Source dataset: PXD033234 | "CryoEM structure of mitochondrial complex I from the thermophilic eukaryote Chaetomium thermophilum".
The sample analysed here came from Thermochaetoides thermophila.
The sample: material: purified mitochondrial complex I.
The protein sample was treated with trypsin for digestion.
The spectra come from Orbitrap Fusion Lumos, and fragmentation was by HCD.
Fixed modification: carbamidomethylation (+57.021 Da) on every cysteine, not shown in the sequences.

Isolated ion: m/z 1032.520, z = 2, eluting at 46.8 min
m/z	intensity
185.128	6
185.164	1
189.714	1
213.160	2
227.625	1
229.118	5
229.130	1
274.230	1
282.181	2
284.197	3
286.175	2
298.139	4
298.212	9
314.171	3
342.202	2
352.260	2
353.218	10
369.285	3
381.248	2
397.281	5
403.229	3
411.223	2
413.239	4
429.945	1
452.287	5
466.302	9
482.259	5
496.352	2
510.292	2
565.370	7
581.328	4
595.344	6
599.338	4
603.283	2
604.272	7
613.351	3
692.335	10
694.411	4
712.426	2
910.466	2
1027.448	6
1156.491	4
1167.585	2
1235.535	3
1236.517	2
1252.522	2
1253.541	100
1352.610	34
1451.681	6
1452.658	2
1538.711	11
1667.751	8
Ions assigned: 403.229 [y(3)], 692.335 [y(5)], 1027.448 [y(8)], 1156.491 [y(9)], 1253.541 [y(10)], 1352.610 [y(11)], 1451.681 [y(12)], 1538.711 [y(13)], 1667.751 [y(14)], 185.128 [b(2)], 298.212 [b(3)], 397.281 [b(4)], 613.351 [b(6)], 712.426 [b(7)], 603.283 [y(4)-H2O], 604.272 [y(4)-NH3], 1235.535 [y(10)-H2O], 1236.517 [y(10)-NH3], 595.344 [b(6)-H2O], 694.411 [b(7)-H2O], 369.285 [a(4)], 185.164 [int LV-CO], 213.160 [int LV], 229.118 [int VE], 284.197 [int ALV], 286.175 [int SVV], 342.202 [int LVE], 413.239 [int ALVE]
Best candidate: LALVESVVPEGYDAW(diox)VER (highly likely, 90%)
Formula: C93H142N22O31
Explained intensity: 77%
Bonds covered: 11 of 17
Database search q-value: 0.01
From protein: NADH-ubiquinone oxidoreductase-like protein (CTHT_0029890, G0S8H4)
Position in protein: 81-98
Measured neutral mass: 2063.025 Da